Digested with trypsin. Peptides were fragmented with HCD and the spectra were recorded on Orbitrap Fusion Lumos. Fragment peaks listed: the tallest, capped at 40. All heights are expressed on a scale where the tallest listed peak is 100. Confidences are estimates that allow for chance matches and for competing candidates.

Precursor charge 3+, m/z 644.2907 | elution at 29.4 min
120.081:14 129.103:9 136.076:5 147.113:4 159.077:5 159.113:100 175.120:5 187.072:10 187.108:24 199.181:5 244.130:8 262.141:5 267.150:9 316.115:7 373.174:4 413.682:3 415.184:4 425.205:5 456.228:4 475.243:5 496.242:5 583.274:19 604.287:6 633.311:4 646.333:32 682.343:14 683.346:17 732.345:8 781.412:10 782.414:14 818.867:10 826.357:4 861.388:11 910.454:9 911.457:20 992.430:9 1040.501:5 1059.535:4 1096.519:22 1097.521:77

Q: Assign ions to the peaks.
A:
  175.120 y1 +R
  475.243 y3 +YH
  604.287 y4 +E
  732.345 y5 +Q
  861.388 y6 +E
  992.430 y7 +M
  818.867 y12^2+
  826.357 b6
  413.682 b6^2+
  267.150 a2
  120.081 imm(F)
  136.076 imm(Y)

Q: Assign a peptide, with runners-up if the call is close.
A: FFKENC[+57.0215]LMEQEYHR, 99%